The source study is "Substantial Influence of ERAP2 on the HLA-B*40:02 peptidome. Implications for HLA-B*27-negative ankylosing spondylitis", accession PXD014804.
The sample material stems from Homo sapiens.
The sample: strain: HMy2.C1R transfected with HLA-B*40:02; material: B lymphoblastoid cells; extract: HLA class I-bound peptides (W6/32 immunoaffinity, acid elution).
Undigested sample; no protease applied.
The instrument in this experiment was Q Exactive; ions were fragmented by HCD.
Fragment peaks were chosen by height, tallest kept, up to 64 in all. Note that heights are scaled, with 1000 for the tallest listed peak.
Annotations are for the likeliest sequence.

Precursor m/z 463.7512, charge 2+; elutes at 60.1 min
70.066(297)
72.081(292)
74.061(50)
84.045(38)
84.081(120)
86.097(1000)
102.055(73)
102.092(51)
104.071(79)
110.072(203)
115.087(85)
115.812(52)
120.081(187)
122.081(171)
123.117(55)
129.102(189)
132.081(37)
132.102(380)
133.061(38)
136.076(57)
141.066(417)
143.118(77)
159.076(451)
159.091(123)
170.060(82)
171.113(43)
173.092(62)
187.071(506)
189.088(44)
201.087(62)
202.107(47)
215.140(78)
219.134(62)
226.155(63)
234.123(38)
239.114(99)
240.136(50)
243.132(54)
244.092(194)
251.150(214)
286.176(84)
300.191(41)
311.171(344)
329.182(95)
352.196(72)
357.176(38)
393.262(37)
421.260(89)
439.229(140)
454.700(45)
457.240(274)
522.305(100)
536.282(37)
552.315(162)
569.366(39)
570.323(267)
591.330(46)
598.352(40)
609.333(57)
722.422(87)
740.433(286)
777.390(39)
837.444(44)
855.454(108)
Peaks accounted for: y1 (132.102), y2 (219.134), y4 (457.240), y5 (570.323), y7 (740.433), y8 (855.454), b2 (187.071), b3 (244.092), b4 (357.176), y4-H2O (439.229), y5-H2O (552.315), y7-H2O (722.422), y8-H2O (837.444), b8-H2O (777.390), a2 (159.076), a4 (329.182), int GL-CO (143.118), int GL (171.113), int TS (189.088), int HT (239.114), int IH (251.150), int IHT (352.196), immonium T (74.061), immonium L/I (86.097), immonium H (110.072)
Peptide: ADGLIHTSL - near certain
Precursor error: +1.0 ppm
Explained intensity: 56%
Bonds covered: 7 of 8
From protein: Phosphatidylinositol-3,5-bisphosphate 3-phosphatase MTMR14 (MTMR14, Q8NCE2)
Protein positions: 350-358
Precursor neutral mass: 925.488 Da